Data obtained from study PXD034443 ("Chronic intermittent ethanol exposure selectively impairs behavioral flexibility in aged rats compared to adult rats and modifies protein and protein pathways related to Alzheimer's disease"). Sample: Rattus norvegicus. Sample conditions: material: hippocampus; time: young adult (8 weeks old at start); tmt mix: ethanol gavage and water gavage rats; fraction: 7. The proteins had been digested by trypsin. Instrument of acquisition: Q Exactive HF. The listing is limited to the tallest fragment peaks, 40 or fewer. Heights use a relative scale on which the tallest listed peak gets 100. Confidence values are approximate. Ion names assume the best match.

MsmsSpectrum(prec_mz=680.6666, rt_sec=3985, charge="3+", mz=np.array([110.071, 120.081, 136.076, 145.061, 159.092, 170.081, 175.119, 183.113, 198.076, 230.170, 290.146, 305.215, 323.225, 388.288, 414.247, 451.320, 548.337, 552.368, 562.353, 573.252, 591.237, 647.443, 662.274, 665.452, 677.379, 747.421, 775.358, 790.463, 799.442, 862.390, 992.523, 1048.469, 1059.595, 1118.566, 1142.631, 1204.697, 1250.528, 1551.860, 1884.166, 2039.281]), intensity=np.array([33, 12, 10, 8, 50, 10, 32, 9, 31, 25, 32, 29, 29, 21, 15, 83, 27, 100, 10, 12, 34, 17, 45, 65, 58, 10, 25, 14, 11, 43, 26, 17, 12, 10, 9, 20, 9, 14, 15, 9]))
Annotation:
- 159.092: imm(W)
- 175.119: y1
- 290.146: y2
- 305.215: cleaved tag
- 548.337: b2
- 573.252: y10-H2O²⁺
- 591.237: y5
- 662.274: y6
- 677.379: b3
- 775.358: y7
- 790.463: b4
- 862.390: y8
- 992.523: b6
- 1048.469: y9
- 1250.528: y11
Proposed peptides:
#1 K[TMTpro]DELSDWSLAGEDDR: 0.99
Calculated mass: 2038.9768 Da
Precursor mass error: +0.6 ppm
Explained intensity: 44%
Bond coverage: 10 of 14
Measured neutral mass: 2038.978 Da
Order not fixed by the main ion series: K1-D2, S5-D6, G11-D13